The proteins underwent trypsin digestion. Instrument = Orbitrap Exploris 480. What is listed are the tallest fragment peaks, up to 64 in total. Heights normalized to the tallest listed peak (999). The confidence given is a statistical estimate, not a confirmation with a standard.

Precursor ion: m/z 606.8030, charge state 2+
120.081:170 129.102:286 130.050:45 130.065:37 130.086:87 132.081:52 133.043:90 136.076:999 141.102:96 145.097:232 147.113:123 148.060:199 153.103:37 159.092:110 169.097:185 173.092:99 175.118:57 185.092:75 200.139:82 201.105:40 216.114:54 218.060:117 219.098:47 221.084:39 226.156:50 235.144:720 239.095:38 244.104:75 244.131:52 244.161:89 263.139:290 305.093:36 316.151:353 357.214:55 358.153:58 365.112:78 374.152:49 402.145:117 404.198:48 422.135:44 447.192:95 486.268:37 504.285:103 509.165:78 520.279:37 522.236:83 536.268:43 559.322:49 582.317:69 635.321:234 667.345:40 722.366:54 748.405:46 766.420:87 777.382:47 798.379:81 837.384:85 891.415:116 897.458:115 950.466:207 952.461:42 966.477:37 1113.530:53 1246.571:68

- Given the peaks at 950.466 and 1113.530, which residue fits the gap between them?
  The peaks are 163.064 apart, matching tyrosine (Y) with residue mass 163.063.

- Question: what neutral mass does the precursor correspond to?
  It comes to 1211.591 Da, via (m/z − 1.00728) × 2.

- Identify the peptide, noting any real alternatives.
  VYLDKFMPAE
Estimated confidence: confident, 99%

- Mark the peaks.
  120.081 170 imm F
129.102 286 ?
130.050 45 y(1)-H2O
130.065 37 ?
130.086 87 ?
132.081 52 ?
133.043 90 ?
136.076 999 imm Y
141.102 96 int PA-CO
145.097 232 ?
147.113 123 ?
148.060 199 y(1)
153.103 37 ?
159.092 110 ?
169.097 185 int PA
173.092 99 ?
175.118 57 ?
185.092 75 ?
200.139 82 ?
201.105 40 ?
216.114 54 ?
218.060 117 ?
219.098 47 y(2)
221.084 39 ?
226.156 50 ?
235.144 720 a(2)
239.095 38 ?
244.104 75 ?
244.131 52 int DK
244.161 89 ?
263.139 290 b(2)
305.093 36 ?
316.151 353 y(3)
357.214 55 int LDK
358.153 58 ?
365.112 78 ?
374.152 49 ?
402.145 117 ?
404.198 48 ?
422.135 44 ?
447.192 95 y(4)
486.268 37 ?
504.285 103 int LDKF
509.165 78 ?
520.279 37 int YLDK
522.236 83 int DKFM
536.268 43 ?
559.322 49 ?
582.317 69 ?
635.321 234 ?
667.345 40 ?
722.366 54 ?
748.405 46 b(6)-H2O
766.420 87 b(6)
777.382 47 ?
798.379 81 ?
837.384 85 y(7)
891.415 116 ?
897.458 115 b(7)
950.466 207 y(8)
952.461 42 ?
966.477 37 ?
1113.530 53 y(9)
1246.571 68 ?